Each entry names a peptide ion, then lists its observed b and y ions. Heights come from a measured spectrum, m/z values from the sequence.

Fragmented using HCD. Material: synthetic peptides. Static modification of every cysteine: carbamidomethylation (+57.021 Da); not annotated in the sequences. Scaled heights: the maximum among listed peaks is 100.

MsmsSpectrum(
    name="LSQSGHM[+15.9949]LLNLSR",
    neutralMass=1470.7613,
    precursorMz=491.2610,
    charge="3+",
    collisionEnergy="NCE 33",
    mz=[175.1190,201.1234,262.1510,375.2350,489.2780,500.2738,528.7845,572.3006,602.3621,610.2944,636.3299,679.8459,715.4461,757.3298,862.4815,870.4138,999.5404,1056.5619,1143.5939],
    ab=[47,33,24,29,100,39,20,39,66,5,6,71,91,12,40,10,5,11,17],
    ion=["y1","b2","y2","y3","y4","y8(2+)","y9(2+)","y10(2+)","y5","b6","y11(2+)","y12(2+)","y6","b7","y7","b8","y8","y9","y10"]
)

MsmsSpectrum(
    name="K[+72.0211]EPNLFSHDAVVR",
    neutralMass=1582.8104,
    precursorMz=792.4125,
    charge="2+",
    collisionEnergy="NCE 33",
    mz=[175.1190,274.1874,330.1660,444.2929,579.3067,627.8331,696.3787,783.4108,930.4792,1043.5632,1157.6062,1254.6589],
    ab=[41,9,19,26,13,66,21,59,54,28,12,100],
    ion=["y1","y2","b2","y4","y10(2+)","y11(2+)","y6","y7","y8","y9","y10","y11"]
)

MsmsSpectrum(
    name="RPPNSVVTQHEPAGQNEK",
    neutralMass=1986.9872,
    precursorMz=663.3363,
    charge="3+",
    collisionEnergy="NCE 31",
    mz=[147.1128,276.1554,326.1823,372.1878,375.7165,390.1983,426.2403,505.2385,558.7991,575.2784,623.3204,651.3573,669.3259,707.3653,735.8760,743.3682,750.4257,799.9053,851.4734,856.9268,872.4108,921.4481,979.5320,1009.4697,1116.5908,1137.5283,1238.5760,1245.6334],
    ab=[24,5,4,16,3,13,4,26,16,4,80,15,7,5,3,100,18,3,18,1,19,5,45,11,6,6,4,7],
    ion=["y1","y2","b6(2+)","y7(2+)","b7(2+)","y3","b8(2+)","y9(2+)","b10(2+)","y5","b11(2+)","b6","y12(2+)","b13(2+)","b14(2+)","y7","b7","b15(2+)","b8","b16(2+)","y8","b17(2+)","b9","y9","b10","y10","y11","b11"]
)

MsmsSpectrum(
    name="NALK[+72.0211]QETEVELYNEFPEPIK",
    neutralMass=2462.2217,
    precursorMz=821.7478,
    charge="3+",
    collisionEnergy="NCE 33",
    mz=[147.1128,186.0873,260.1969,299.1714,357.2496,429.2218,486.2922,493.7431,499.2875,543.2773,583.3450,607.7986,627.3461,730.4134,756.3887,857.4363,859.4560,973.4989,986.4789,1085.5474,1136.5623,1214.5900,1249.6464,1327.6740,1378.6890,1477.7573],
    ab=[24,15,6,26,99,6,6,8,27,5,100,3,14,56,19,13,28,57,42,15,59,22,22,4,15,4],
    ion=["y1","b2","y2","b3","y3","b7(2+)","y4","b8(2+)","b4","b9(2+)","y5","b10(2+)","b5","y6","b6","b7","y7","y8","b8","b9","y9","b10","y10","b11","y11","y12"]
)

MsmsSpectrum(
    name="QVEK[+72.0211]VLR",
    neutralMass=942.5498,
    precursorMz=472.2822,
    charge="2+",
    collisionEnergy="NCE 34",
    mz=[175.1190,228.1343,288.2030,294.1974,357.1768,358.7187,387.2714,587.3875,716.4301,815.4985],
    ab=[47,3,38,4,3,1,51,41,100,13],
    ion=["y1","b2","y2","y4(2+)","b3","y5(2+)","y3","y4","y5","y6"]
)

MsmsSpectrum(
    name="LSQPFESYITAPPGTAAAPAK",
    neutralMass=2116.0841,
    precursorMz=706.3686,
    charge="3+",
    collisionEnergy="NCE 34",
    mz=[147.1128,201.1234,218.1499,315.2027,329.1819,386.2398,392.2216,440.7480,528.3140,686.3832,702.3457,783.4359,789.3777,880.4887,951.5258,952.4411,1052.5735],
    ab=[42,37,8,23,13,9,15,77,7,16,22,54,8,100,9,9,12],
    ion=["y1","b2","y2","y3","b3","y4","y9(2+)","y10(2+)","y6","y8","b6","y9","b7","y10","y11","b8","y12"]
)

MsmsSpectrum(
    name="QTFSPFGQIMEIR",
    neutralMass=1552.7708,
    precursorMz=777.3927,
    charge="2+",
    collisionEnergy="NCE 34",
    mz=[175.1190,230.1135,288.2030,377.1819,417.2456,464.2140,545.7893,548.2861,561.2667,589.3054,661.3702,789.4287,846.4502,993.5186,1090.5714,1177.6034,1324.6719,1425.7195],
    ab=[17,16,20,5,5,3,11,12,1,2,12,7,39,22,100,39,33,5],
    ion=["y1","b2","y2","b3","y3","b4","y9(2+)","y4","b5","y10(2+)","y5","y6","y7","y8","y9","y10","y11","y12"]
)

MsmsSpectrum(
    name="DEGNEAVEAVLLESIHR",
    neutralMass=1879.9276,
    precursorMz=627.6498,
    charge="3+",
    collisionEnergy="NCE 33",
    mz=[175.1190,245.0768,302.0983,312.1779,321.1719,377.7140,416.1412,425.2619,434.2560,483.7902,512.2939,519.3087,545.1838,583.8300,616.2209,633.3643,641.3365,668.8828,715.2893,733.4041,754.4206,818.9363,867.5047,915.3690,966.5731,1037.6102,1166.6528,1265.7212,1336.7583],
    ab=[26,54,10,13,2,5,5,9,7,3,41,4,7,10,4,7,75,8,3,3,82,3,100,6,42,40,58,20,6],
    ion=["y1","b2","b3","y2","y5(2+)","y6(2+)","b4","y3","y7(2+)","y8(2+)","y4","y9(2+)","b5","y10(2+)","b6","y11(2+)","y5","y12(2+)","b7","y13(2+)","y6","y15(2+)","y7","b9","y8","y9","y10","y11","y12"]
)

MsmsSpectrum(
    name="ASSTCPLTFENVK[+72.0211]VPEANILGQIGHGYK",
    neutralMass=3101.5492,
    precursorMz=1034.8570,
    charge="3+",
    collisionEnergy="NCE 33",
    mz=[147.1128,159.0764,246.1084,310.1761,347.1561,367.1976,486.7667,504.2565,561.2780,635.8488,674.3621,700.3701,748.8964,798.4307,802.4206,803.8927,859.4421,972.5261,1085.6102,1143.0999,1199.6531,1270.6902,1298.6921,1397.1974,1399.7328,1429.2313,1496.7856,1595.8540,1795.9701,1895.0386],
    ab=[3,7,1,2,4,8,1,9,19,2,13,1,19,4,11,2,38,35,8,1,12,11,3,3,5,3,100,15,8,2],
    ion=["y1","b2","b3","y2","b4","y3","y9(2+)","y4","y5","y12(2+)","y6","y13(2+)","y14(2+)","y15(2+)","y7","b14(2+)","y8","y9","y10","y20(2+)","y11","y12","y23(2+)","b26(2+)","y13","y25(2+)","y14","y15","y16","y17"]
)

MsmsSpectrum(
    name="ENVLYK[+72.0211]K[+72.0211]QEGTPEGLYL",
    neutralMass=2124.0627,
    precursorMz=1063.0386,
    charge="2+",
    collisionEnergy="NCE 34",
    mz=[132.1019,244.0928,295.1652,343.1612,456.2453,465.2708,619.3086,691.3661,819.4247,1019.5408,1147.5994,1276.6420,1434.7111],
    ab=[3,78,80,100,24,4,15,53,27,13,4,5,4],
    ion=["y1","b2","y2","b3","b4","y4","b5","y6","b6","b7","b8","b9","b11"]
)

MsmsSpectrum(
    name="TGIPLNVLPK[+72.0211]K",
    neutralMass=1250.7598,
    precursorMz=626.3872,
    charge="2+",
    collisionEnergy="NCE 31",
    mz=[147.1128,159.0764,347.2289,369.2133,444.2816,482.2973,490.8106,547.3526,557.3657,575.8633,596.3402,656.4341,770.4771,808.4927,883.5612,980.6139],
    ab=[37,33,2,31,100,8,68,5,32,2,1,10,27,1,24,56],
    ion=["y1","b2","y2","b4","y3","b5","y8(2+)","y9(2+)","y4","y10(2+)","b6","y5","y6","b8","y7","y8"]
)

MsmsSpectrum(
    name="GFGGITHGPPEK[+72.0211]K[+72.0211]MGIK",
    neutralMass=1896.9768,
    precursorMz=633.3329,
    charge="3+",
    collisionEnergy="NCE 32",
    mz=[147.1128,159.1128,205.0972,260.1969,262.1186,317.2183,319.1401,324.6911,412.7061,424.7491,432.2242,448.2588,533.2719,537.7968,586.3232,614.8339,648.3749,683.3634,725.8699,727.3522,733.8872,790.4293,791.3901,818.9400,847.4507,977.5336,1050.5004,1074.5863,1171.6392,1228.6606,1250.6165,1365.7195],
    ab=[31,1,45,5,12,15,7,1,1,1,1,19,1,1,5,5,12,29,1,2,12,5,1,15,100,2,1,7,24,29,1,5],
    ion=["y1","y3(2+)","b2","y2","b3","y3","b4","y5(2+)","b9(2+)","y6(2+)","b5","y4","b6","y8(2+)","y9(2+)","y10(2+)","y5","y11(2+)","b13(2+)","b8","y12(2+)","y13(2+)","b14(2+)","y14(2+)","y15(2+)","y7","b11","y8","y9","y10","b12","y11"]
)